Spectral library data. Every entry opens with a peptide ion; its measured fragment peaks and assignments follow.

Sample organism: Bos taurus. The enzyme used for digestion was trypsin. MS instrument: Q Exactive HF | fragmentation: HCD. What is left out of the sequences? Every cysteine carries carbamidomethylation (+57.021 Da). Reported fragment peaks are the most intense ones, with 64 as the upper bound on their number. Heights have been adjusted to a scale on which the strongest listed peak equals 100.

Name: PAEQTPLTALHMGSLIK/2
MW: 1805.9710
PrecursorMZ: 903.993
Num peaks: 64
141.102 10 a2
147.112 9 y1
169.097 13 b2
177.289 8
197.127 6
197.269 7
213.159 7
242.114 8
242.150 8
253.130 30
260.124 7
270.108 7
298.139 29 b3
303.999 50
315.165 8
360.141 7
416.264 8
417.264 8
426.197 22 b4
483.259 7
497.724 8
509.236 27 b5-H2O
516.266 10
527.249 34 b5
528.245 8
574.271 7
589.310 22
591.278 7
624.263 9
691.763 19
731.401 8
737.347 17
785.437 11 y7
819.381 12
819.939 14 y15 2+
820.427 8 b8-H2O
822.435 6 b16-NH3 2+
832.448 18
846.439 7
865.415 9
894.980 12 precursor-H2O 2+
895.482 19 precursor-NH3 2+
945.518 12
969.560 9 y9
994.452 29
1016.558 17
1035.487 11
1070.604 13 y10
1101.533 27
1103.551 18
1121.021 9
1123.529 11
1159.583 12
1171.027 8
1178.565 12
1235.614 8
1236.637 11
1237.622 8
1277.640 11
1280.741 100 y12
1282.766 15
1332.710 9
1349.696 11
1381.792 22 y13
Conf.: 0.99

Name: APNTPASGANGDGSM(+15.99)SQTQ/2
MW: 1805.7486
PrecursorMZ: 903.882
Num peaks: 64
147.077 37 y1
169.097 6 b2
170.045 6
212.103 11 internal-PN
213.087 8
216.098 11 internal-NT
216.746 27
230.113 16 y2-H2O
231.097 12 y2-NH3
248.125 100 y2
295.139 6 internal-PNT-H2O
303.976 8
313.150 12 internal-PNT
317.145 10 internal-SQT
340.163 9
341.148 6
356.193 11 a4
358.172 11 y3-H2O
366.177 13 b4-H2O
384.189 51 b4
445.203 13 y4-H2O
446.190 5 y4-NH3
463.216 12 y4
534.266 6 b6-H2O
552.278 26 b6
621.299 8 b7-H2O
639.309 10 b7
655.260 6
664.273 5
670.273 6
696.328 6 b8
749.359 9 b9-H2O
750.343 6 b9-NH3
754.305 6 y7
767.369 16 b9
821.836 5
822.336 10
830.850 6
831.351 14
854.370 5
863.384 6
877.315 5
881.418 15 b10
882.401 8
886.359 9
895.353 8
908.340 6 y9-H2O
926.352 9 y9
1036.442 7 b12-NH3
1053.462 10 b12
1179.507 7 b14-H2O
1180.487 9 b14-NH3
1198.514 5
1326.530 6 y14
1327.529 11 b15-NH3
1344.551 6 b15
1345.545 8 b15 13C
1406.537 7
1424.552 7
1432.561 5
1524.617 5 y16
1542.624 12 b17-NH3
1559.628 8 b17
1560.610 11
Conf.: 0.99